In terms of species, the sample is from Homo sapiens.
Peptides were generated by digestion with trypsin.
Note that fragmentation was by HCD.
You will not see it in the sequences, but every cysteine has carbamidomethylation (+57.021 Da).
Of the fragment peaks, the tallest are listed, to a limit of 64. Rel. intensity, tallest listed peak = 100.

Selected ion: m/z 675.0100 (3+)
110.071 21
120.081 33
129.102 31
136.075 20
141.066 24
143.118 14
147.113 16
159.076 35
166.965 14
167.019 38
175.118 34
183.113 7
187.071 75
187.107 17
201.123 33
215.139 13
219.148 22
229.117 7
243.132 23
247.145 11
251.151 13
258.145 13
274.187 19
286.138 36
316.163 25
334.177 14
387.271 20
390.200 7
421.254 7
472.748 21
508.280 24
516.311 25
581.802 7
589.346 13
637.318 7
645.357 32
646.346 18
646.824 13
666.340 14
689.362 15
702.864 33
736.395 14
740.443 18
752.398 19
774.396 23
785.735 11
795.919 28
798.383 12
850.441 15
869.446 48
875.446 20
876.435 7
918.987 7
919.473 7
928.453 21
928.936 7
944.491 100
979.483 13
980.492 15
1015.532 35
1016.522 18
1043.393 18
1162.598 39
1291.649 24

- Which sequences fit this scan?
  GEVFSVLEFAPSNHSFKK (confident, 99%)

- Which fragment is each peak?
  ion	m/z
y8	944.491
b2	187.071
y15²⁺	869.446
y10	1162.598
b3	286.138
a2	159.076
y9	1015.532
internal EV-CO	201.123
y12²⁺	702.864
Imm-F	120.081
y1-H2O	129.102
y14²⁺	795.919
internal FAP	316.163
y11	1291.649
internal LE	243.132
internal VF-CO	219.148
Imm-H	110.071
y8²⁺	472.748
y13²⁺	752.398
internal SV	187.107
y1	147.113
internal VFS	334.177
a3	258.145
internal LE-CO	215.139
internal VF	247.145
internal LEF	390.200
y10²⁺	581.802
y11-H2O²⁺	637.318
y16²⁺	918.987
internal EV	229.117

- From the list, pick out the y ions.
  y1, y8, y9, y10, y11, y12, y13, y14, y15 and y16.

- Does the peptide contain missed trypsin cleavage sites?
  Yes; the enzyme missed 1, after K17.